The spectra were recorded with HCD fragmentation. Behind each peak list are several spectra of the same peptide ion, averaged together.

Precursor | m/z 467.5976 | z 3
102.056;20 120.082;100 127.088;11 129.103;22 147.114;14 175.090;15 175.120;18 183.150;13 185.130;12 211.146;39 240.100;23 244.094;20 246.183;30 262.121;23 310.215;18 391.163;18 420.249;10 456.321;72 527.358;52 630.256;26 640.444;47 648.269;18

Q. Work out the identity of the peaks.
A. y1 at 147.11; y2 at 246.18; y4 at 456.32; y5 at 527.36; y6 at 640.44; b5 at 648.27; y1-H2O at 129.10; b2-H2O at 240.10; b5-H2O at 630.26; a1 at 102.06; int. PL-CO at 183.15; int. IA at 185.13; int. PL at 211.15; int. NE at 244.09; int. FN at 262.12; int. PLV at 310.22; int. FNE at 391.16; imm. F at 120.08

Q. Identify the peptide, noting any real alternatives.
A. EQFNELIAPLVK
Confidence in the match: very high

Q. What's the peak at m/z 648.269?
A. Ion b5 is the peak at m/z 648.269: the first 5 residues (EQFNE), charge 1+.

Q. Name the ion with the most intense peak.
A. m/z 120.082 is assigned as imm. F, that is, the immonium ion of phenylalanine.

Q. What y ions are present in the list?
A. y1, y2, y4, y5 and y6.

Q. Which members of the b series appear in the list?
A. b5.